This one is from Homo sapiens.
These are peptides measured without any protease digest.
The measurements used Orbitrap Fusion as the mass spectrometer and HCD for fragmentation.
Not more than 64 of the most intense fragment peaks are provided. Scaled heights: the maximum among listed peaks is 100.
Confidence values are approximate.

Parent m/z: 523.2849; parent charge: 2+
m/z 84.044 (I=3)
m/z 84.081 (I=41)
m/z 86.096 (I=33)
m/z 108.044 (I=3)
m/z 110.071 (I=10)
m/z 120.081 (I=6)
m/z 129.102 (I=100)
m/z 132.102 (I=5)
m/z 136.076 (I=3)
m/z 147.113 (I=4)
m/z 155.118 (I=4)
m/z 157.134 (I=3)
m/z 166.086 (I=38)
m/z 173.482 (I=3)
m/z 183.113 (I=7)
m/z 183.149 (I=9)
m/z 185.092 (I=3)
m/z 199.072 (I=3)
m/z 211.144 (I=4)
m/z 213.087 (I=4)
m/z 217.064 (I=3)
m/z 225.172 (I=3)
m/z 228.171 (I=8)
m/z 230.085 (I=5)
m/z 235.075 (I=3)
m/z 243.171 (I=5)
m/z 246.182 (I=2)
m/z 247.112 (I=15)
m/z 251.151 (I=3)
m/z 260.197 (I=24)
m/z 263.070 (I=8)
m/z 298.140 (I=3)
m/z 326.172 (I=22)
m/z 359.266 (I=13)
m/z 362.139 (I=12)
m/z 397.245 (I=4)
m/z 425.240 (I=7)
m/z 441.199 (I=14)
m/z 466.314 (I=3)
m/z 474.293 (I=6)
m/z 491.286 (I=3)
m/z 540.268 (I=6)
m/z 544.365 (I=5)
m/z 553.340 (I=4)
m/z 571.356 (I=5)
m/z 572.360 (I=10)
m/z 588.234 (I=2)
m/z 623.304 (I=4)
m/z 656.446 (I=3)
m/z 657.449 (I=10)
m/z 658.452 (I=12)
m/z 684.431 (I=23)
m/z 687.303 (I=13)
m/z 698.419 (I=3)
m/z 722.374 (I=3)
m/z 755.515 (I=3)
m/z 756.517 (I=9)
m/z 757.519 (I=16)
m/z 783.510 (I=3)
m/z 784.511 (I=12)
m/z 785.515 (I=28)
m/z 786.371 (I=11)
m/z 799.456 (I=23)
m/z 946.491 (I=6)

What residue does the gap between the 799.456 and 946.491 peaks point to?
The residue matching the gap of 147.035 is methionine (M) with oxidation, residue mass 147.035.

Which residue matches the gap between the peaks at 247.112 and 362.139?
Gap of 115.027 observed, consistent with residue mass 115.027 for aspartate (D).

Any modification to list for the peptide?
Yes, the following: oxidation on M2.

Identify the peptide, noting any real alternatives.
VM(ox)DPIDVKI - near certain, 99%

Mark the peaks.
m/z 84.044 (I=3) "?"
m/z 84.081 (I=41) "imm. K-NH3"
m/z 86.096 (I=33) "imm. L/I"
m/z 108.044 (I=3) "?"
m/z 110.071 (I=10) "?"
m/z 120.081 (I=6) "?"
m/z 129.102 (I=100) "?"
m/z 132.102 (I=5) "y1"
m/z 136.076 (I=3) "?"
m/z 147.113 (I=4) "?"
m/z 155.118 (I=4) "?"
m/z 157.134 (I=3) "?"
m/z 166.086 (I=38) "?"
m/z 173.482 (I=3) "?"
m/z 183.113 (I=7) "b2-CH4SO"
m/z 183.149 (I=9) "?"
m/z 185.092 (I=3) "?"
m/z 199.072 (I=3) "?"
m/z 211.144 (I=4) "?"
m/z 213.087 (I=4) "?"
m/z 217.064 (I=3) "?"
m/z 225.172 (I=3) "?"
m/z 228.171 (I=8) "?"
m/z 230.085 (I=5) "?"
m/z 235.075 (I=3) "?"
m/z 243.171 (I=5) "y2-NH3"
m/z 246.182 (I=2) "?"
m/z 247.112 (I=15) "b2"
m/z 251.151 (I=3) "?"
m/z 260.197 (I=24) "y2"
m/z 263.070 (I=8) "?"
m/z 298.140 (I=3) "b3-CH4SO"
m/z 326.172 (I=22) "internal DPI"
m/z 359.266 (I=13) "y3"
m/z 362.139 (I=12) "b3"
m/z 397.245 (I=4) "?"
m/z 425.240 (I=7) "internal PIDV"
m/z 441.199 (I=14) "internal DPID"
m/z 466.314 (I=3) "?"
m/z 474.293 (I=6) "y4"
m/z 491.286 (I=3) "parent-CH4SO(2+)"
m/z 540.268 (I=6) "?"
m/z 544.365 (I=5) "?"
m/z 553.340 (I=4) "?"
m/z 571.356 (I=5) "?"
m/z 572.360 (I=10) "?"
m/z 588.234 (I=2) "?"
m/z 623.304 (I=4) "b6-CH4SO"
m/z 656.446 (I=3) "?"
m/z 657.449 (I=10) "?"
m/z 658.452 (I=12) "?"
m/z 684.431 (I=23) "y6"
m/z 687.303 (I=13) "b6"
m/z 698.419 (I=3) "?"
m/z 722.374 (I=3) "b7-CH4SO"
m/z 755.515 (I=3) "?"
m/z 756.517 (I=9) "?"
m/z 757.519 (I=16) "?"
m/z 783.510 (I=3) "?"
m/z 784.511 (I=12) "?"
m/z 785.515 (I=28) "?"
m/z 786.371 (I=11) "b7"
m/z 799.456 (I=23) "y7"
m/z 946.491 (I=6) "y8"

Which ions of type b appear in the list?
b2, b3, b6 and b7.